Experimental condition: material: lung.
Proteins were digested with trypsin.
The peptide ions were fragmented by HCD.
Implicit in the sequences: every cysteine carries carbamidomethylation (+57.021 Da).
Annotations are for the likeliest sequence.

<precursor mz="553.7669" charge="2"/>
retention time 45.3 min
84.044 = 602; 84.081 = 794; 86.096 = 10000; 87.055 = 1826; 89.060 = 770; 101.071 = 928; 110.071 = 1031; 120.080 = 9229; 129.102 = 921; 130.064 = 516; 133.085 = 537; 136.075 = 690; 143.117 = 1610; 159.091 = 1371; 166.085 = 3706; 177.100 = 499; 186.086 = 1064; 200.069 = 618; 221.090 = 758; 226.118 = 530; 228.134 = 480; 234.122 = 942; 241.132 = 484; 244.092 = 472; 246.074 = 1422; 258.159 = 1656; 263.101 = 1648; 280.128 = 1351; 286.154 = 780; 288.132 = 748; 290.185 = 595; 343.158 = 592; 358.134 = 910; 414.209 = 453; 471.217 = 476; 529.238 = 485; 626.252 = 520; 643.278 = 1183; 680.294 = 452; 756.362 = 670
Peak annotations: 166.085 y1, 280.128 y2, 286.154 b2, 414.209 b3, 529.238 b4, 643.278 b5, 756.362 b6, 263.101 y2-NH3, 626.252 b5-NH3, 258.159 a2, 186.086 int. AN, 228.134 int. VQ, 244.092 int. QD, 343.158 int. VQD, 358.134 int. QDN, 471.217 int. QDNI, 84.044 Imm-Q-NH3, 86.096 Imm-L/I, 87.055 Imm-N, 101.071 Imm-Q, 120.080 Imm-F, 159.091 Imm-W
Likeliest peptide: WVQDNIANF - 0.99
Modifications: none | Chemical formula: C51H71N13O15 | Calculated mass: 1105.5193 Da | Precursor mass error: -0.0 ppm | Share of listed intensity explained: 74% | Order taken from the database: W1-V2